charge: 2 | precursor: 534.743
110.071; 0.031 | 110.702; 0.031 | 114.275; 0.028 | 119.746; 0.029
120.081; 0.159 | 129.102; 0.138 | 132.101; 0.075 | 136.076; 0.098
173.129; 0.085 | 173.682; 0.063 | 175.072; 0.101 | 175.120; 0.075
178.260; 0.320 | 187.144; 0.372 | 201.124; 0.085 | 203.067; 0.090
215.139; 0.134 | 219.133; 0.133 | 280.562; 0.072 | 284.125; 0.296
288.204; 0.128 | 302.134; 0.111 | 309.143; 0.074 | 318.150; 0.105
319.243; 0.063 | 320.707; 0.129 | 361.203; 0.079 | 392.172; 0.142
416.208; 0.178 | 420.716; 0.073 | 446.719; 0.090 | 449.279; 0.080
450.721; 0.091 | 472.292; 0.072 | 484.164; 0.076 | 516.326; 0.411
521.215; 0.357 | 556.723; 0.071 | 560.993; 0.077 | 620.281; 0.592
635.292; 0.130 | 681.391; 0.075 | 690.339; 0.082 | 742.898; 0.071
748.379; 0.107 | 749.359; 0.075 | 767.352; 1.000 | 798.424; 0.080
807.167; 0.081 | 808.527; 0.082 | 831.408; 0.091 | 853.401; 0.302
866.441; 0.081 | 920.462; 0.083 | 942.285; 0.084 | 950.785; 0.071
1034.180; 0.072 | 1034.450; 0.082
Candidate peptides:
1) DSVFVENCR (99%)
Modifications: none
Calculated monoisotopic mass: 1067.4706 Da
Explained intensity: 36%
Bond coverage: 6 of 8
Source protein: Phosphatidylinositol 3,4,5-trisphosphate-dependent Rac exchanger 1 protein (PREX1, Q8TCU6)
Species: Homo sapiens
Neutral mass: 1067.471 Da
Ion assignments:
* 175.120 = y1
* 392.172 = y3
* 521.215 = y4
* 620.281 = y5
* 767.352 = y6
* 203.067 = b2
* 302.134 = b3
* 284.125 = b3-H2O
* 175.072 = a2
* 120.081 = Imm-F

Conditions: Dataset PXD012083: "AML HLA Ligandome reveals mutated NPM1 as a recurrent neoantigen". Organism: Homo sapiens. The sample: clinical group: acute myeloid leukemia; extract: HLA-bound peptides (immunoprecipitation). No protease step here; the peptides were measured undigested. These are HCD spectra.